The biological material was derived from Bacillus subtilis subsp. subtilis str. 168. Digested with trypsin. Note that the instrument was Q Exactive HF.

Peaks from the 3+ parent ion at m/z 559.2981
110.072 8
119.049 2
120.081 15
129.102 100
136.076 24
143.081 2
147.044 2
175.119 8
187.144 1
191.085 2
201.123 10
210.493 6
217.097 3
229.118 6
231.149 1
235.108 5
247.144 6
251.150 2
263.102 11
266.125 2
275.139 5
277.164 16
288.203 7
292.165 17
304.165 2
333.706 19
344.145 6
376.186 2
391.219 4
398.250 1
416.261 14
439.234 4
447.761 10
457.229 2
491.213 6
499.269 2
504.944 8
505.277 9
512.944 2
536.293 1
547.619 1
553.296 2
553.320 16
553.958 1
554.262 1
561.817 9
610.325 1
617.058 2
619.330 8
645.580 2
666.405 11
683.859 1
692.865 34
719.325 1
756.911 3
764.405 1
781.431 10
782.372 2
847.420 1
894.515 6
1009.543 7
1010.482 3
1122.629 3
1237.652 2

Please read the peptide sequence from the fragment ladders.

Converting the precursor at m/z 559.2981 (3+) to neutral mass gives 1674.872 Da.

Starting from water plus a proton (19.018), the y series reads from the C-terminus:
y1 175.119: +156.101 = R
y2 288.203: +113.084 = L/I
y3 416.261: +128.058 = Q
y4 553.320: +137.059 = H
y5 666.405: +113.085 = L/I
y6 781.431: +115.026 = D
y7 894.515: +113.084 = L/I
y8 1009.543: +115.028 = D
y9 1122.629: +113.086 = L/I
y10 1237.652: +115.023 = D
Beyond the last y ion, up to the whole peptide (MH+): 438.23 = an unassigned stretch

b series, read from the N-terminus, beginning at a proton (1.007):
b2 292.165: +291.158 = a gap that may be K + Y (this step gives no order)
b3 439.234: +147.069 = F
b4 554.262: +115.028 = D
b6 782.372: +228.110 = a gap that may be D + L/I, or E + V, or M + P (this step gives no order)
b8 1010.482: +228.110 = a gap that may be D + L/I, or E + V, or M + P (this step gives no order)

Reading, N- to C-terminus: [gap 291.158]FDLDLDLHQLR (unresolved stretches are given as masses). Any L could be I.

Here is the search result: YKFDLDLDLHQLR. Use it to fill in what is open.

291.158: YK, 291.158 by calculation
Whole peptide: calculated 1674.873 Da, measured 1674.872.

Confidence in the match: confident
Annotated peaks:
m/z 175.119: y1 +R
m/z 288.203: y2 +L
m/z 416.261: y3 +Q
m/z 553.320: y4 +H
m/z 277.164: y4(2+)
m/z 666.405: y5 +L
m/z 333.706: y5(2+)
m/z 781.431: y6 +D
m/z 391.219: y6(2+)
m/z 894.515: y7 +L
m/z 447.761: y7(2+)
m/z 1009.543: y8 +D
m/z 505.277: y8(2+)
m/z 1122.629: y9 +L
m/z 561.817: y9(2+)
m/z 1237.652: y10 +D
m/z 619.330: y10(2+)
m/z 692.865: y11(2+) +F
m/z 756.911: y12(2+) +K
m/z 504.944: y12(3+)
m/z 292.165: b2 +YK
m/z 439.234: b3 +F
m/z 554.262: b4 +D
m/z 782.372: b6 +LD
m/z 1010.482: b8 +LD
m/z 398.250: y3-H2O
m/z 536.293: y4-NH3
m/z 764.405: y6-NH3
m/z 610.325: y10-H2O(2+)
m/z 683.859: y11-H2O(2+)
m/z 275.139: b2-NH3
m/z 553.296: precursor-H2O(3+)
m/z 201.123: internal DL-CO
m/z 229.118: internal DL
m/z 235.108: internal FD-CO
m/z 251.150: internal LH
m/z 263.102: internal FD
m/z 266.125: internal HQ
m/z 344.145: internal DLD
m/z 376.186: internal FDL
m/z 457.229: internal DLDL
m/z 491.213: internal FDLD
m/z 110.072: imm H
m/z 120.081: imm F
m/z 136.076: imm Y